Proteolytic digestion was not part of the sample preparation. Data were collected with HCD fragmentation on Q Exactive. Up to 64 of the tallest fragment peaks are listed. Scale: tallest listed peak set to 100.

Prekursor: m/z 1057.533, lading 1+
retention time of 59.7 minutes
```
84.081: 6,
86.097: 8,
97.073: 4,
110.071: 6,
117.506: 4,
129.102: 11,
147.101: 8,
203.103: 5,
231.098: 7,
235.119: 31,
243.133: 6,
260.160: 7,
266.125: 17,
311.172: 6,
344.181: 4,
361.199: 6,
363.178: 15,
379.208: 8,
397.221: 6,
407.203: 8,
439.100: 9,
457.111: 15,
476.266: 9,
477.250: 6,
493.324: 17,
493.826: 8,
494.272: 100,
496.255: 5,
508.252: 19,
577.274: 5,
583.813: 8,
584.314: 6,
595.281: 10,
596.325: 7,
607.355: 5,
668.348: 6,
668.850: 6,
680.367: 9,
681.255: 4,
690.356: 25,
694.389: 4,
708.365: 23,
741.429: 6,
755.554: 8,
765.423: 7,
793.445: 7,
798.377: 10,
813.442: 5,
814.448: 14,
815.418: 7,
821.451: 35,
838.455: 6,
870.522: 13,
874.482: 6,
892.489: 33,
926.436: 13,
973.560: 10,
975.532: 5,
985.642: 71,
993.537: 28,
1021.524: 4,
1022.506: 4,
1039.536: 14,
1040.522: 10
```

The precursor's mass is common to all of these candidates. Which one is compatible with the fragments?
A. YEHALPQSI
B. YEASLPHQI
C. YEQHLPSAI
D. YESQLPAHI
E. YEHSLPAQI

B, sequence YEASLPHQI. b and y ions with a match: 2 for A, 8 for B, 2 for C, 2 for D and 4 for E.

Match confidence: very high
Annotation: [(86.10, "immonium L/I"), (110.07, "immonium H"), (260.16, "y2"), (363.18, "int. PHQ"), (379.21, "y3-H2O"), (397.22, "y3"), (477.25, "y4-NH3"), (494.27, "y4"), (607.36, "y5"), (694.39, "y6"), (765.42, "y7"), (798.38, "b7"), (926.44, "b8")]